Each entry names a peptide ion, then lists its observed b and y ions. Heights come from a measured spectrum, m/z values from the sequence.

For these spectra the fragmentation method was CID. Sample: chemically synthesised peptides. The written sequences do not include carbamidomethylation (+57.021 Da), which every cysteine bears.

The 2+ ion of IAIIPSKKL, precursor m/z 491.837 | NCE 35
185.13 (18%) = b2
238.17 (1%) = y4²⁺
260.20 (4%) = y2
286.69 (3%) = y5²⁺
298.21 (48%) = b3
343.23 (5%) = y6²⁺
362.24 (1%) = b7²⁺
388.29 (1%) = y3
399.78 (22%) = y7²⁺
411.30 (20%) = b4
426.29 (18%) = b8²⁺
435.29 (41%) = y8²⁺
475.32 (3%) = y4
508.35 (1%) = b5
572.38 (100%) = y5
595.38 (1%) = b6
685.46 (28%) = y6
723.48 (2%) = b7
798.54 (20%) = y7
851.57 (6%) = b8
869.58 (4%) = y8

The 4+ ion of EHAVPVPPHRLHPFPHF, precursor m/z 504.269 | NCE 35
166.09 (4%) = y1
219.11 (1%) = b4²⁺
261.13 (1%) = y6³⁺
267.11 (5%) = b2
267.64 (5%) = b5²⁺
274.14 (1%) = y4²⁺
303.15 (2%) = y2
317.17 (1%) = b6²⁺
322.66 (18%) = y5²⁺
338.15 (3%) = b3
365.70 (1%) = b7²⁺
374.21 (1%) = b10³⁺
391.19 (9%) = y6²⁺
396.55 (2%) = y9³⁺
400.20 (3%) = y3
411.90 (2%) = b11³⁺
414.22 (1%) = b8²⁺
428.90 (2%) = y10³⁺
437.21 (8%) = b4
457.59 (7%) = b12³⁺
461.25 (100%) = y11³⁺
494.27 (3%) = y12³⁺
526.62 (75%) = y13³⁺
534.27 (6%) = b5
538.96 (1%) = b14³⁺
547.27 (1%) = y4
559.64 (12%) = y14³⁺
560.80 (5%) = b10²⁺
571.31 (1%) = b15³⁺
583.32 (17%) = y15³⁺
594.31 (4%) = y9²⁺
617.00 (17%) = b16³⁺
617.35 (17%) = b11²⁺
633.34 (14%) = b6
642.84 (46%) = y10²⁺
644.32 (16%) = y5
685.88 (8%) = b12²⁺
691.37 (83%) = y11²⁺
730.39 (1%) = b7
734.40 (1%) = b13²⁺
740.90 (2%) = y12²⁺
781.38 (1%) = y6
789.43 (7%) = y13²⁺
807.94 (1%) = b14²⁺
827.44 (1%) = b8
856.46 (1%) = b15²⁺
874.48 (1%) = y15²⁺
894.46 (1%) = y7
1050.56 (1%) = y8
1284.67 (1%) = y10

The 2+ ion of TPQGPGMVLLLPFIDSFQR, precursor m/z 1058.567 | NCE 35
303.18 (1%) = y2
327.17 (1%) = b3
384.19 (1%) = b4
450.25 (1%) = y3
481.24 (1%) = b5
537.28 (9%) = y4
538.26 (2%) = b6
618.34 (1%) = y10²⁺
652.30 (6%) = y5
669.30 (2%) = b7
674.88 (1%) = y11²⁺
724.42 (2%) = y12²⁺
765.39 (3%) = y6
768.37 (6%) = b8
818.45 (1%) = y14²⁺
881.45 (6%) = b9
895.49 (5%) = y16²⁺
912.46 (3%) = y7
959.52 (8%) = y17²⁺
994.54 (14%) = b10
1008.04 (8%) = y18²⁺
1009.51 (100%) = y8
1107.62 (21%) = b11
1122.59 (40%) = y9
1204.68 (2%) = b12
1235.68 (24%) = y10
1348.76 (29%) = y11
1351.74 (1%) = b13
1447.83 (15%) = y12
1464.83 (3%) = b14
1578.87 (3%) = y13
1579.86 (4%) = b15
1635.89 (1%) = y14
1666.89 (1%) = b16
1732.95 (6%) = y15
1789.97 (5%) = y16
1813.96 (1%) = b17
1918.03 (1%) = y17
1942.01 (1%) = b18

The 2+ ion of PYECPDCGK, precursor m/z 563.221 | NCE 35
204.13 (2%) = y2
240.10 (1%) = y4²⁺
261.12 (29%) = b2
288.63 (1%) = y5²⁺
364.16 (41%) = y3
368.64 (1%) = y6²⁺
390.17 (26%) = b3
433.16 (1%) = y7²⁺
479.19 (4%) = y4
514.69 (9%) = y8²⁺
550.20 (26%) = b4
576.24 (44%) = y5
647.25 (1%) = b5
736.28 (57%) = y6
762.28 (33%) = b6
865.32 (100%) = y7
922.31 (3%) = b7
979.33 (2%) = b8
1028.38 (25%) = y8

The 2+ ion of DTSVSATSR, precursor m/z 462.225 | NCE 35
175.12 (45%) = y1
217.08 (13%) = b2
261.14 (1%) = y5²⁺
262.15 (34%) = y2
304.11 (13%) = b3
310.67 (1%) = y6²⁺
354.19 (15%) = y7²⁺
363.20 (14%) = y3
403.18 (38%) = b4
404.71 (100%) = y8²⁺
434.24 (78%) = y4
490.21 (11%) = b5
521.27 (96%) = y5
561.25 (10%) = b6
620.34 (21%) = y6
662.30 (7%) = b7
707.37 (28%) = y7
749.33 (17%) = b8
808.42 (1%) = y8

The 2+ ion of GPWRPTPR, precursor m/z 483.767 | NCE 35
155.08 (4%) = b2
175.12 (12%) = y1
249.13 (1%) = b4²⁺
272.17 (12%) = y2
297.66 (1%) = b5²⁺
313.69 (10%) = y5²⁺
341.16 (11%) = b3
348.18 (3%) = b6²⁺
373.22 (4%) = y3
406.73 (10%) = y6²⁺
455.26 (15%) = y7²⁺
470.27 (100%) = y4
497.26 (39%) = b4
594.31 (4%) = b5
626.37 (4%) = y5
695.36 (30%) = b6
792.42 (8%) = b7
812.45 (1%) = y6
909.51 (1%) = y7

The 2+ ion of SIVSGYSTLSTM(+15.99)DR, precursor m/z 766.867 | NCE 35
290.15 (4%) = y2
300.19 (4%) = b3
387.22 (3%) = b4
437.18 (10%) = y3
444.25 (4%) = b5
538.23 (28%) = y4
545.25 (1%) = y9²⁺
573.76 (1%) = y10²⁺
607.31 (20%) = b6
617.27 (11%) = y11²⁺
625.26 (100%) = y5
666.81 (59%) = y12²⁺
694.34 (8%) = b7
723.35 (1%) = y13²⁺
738.35 (27%) = y6
795.39 (5%) = b8
839.39 (27%) = y7
908.47 (35%) = b9
926.42 (53%) = y8
995.50 (13%) = b10
1089.49 (19%) = y9
1096.55 (3%) = b11
1146.51 (26%) = y10
1233.54 (34%) = y11
1243.59 (5%) = b12
1332.61 (7%) = y12
1358.61 (1%) = b13